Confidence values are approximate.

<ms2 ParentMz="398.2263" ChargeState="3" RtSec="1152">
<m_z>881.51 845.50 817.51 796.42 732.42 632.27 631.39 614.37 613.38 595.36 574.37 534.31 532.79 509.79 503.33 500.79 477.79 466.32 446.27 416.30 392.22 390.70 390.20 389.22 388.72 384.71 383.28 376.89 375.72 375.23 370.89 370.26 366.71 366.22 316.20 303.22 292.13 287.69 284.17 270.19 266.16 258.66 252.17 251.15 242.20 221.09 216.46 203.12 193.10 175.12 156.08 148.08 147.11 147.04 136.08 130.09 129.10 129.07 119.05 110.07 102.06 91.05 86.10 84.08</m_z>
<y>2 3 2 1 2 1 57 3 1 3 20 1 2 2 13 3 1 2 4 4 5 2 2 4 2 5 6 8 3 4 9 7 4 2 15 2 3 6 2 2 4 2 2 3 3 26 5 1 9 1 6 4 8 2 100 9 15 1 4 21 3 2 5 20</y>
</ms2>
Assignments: y1 at 147.11; y2 at 284.17; y4 at 534.31; b2 at 270.19; b3 at 383.28; b6 at 796.42; y1-H2O at 129.10; y1-NH3 at 130.09; y2-H2O at 266.16; b4-CH4SO at 466.32; b5-CH4SO at 595.36; b6-CH4SO at 732.42; b7-CH4SO at 845.50; a2 at 242.20; p-CH4SO+++ at 376.89; p-H2O+++ at 392.22; K-NH3 immonium at 84.08; L/I immonium at 86.10; E immonium at 102.06; H immonium at 110.07
Candidate: RILM(+15.99)EHIHK
Confidence in the match: fairly confident, 90%
Other possibilities: none close
Precursor mass error: +2.0 ppm
Bond coverage: 6 of 8
Species: Mus musculus
Precursor neutral mass: 1191.657 Da
Residues whose order the peaks leave open: R1-I2, M4-E5
Further peaks fit a co-eluting peptide: YGASLRK [z=2] - b2 at 221.09; b3 at 292.13; y2 at 303.22; y3 at 416.30; y5 at 574.37; y6 at 631.39

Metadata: Derived from Mus musculus. Sample details: strain: NRAS-mutated mouse melanoma cells; material: cultured melanoma cells; medium: HAM F-12 with 10% fetal bovine serum; extract: anti-ARAF immunoprecipitation, on-bead tryptic digest. Proteolysis: trypsin. Instrument = Q Exactive HF-X; fragmentation = HCD.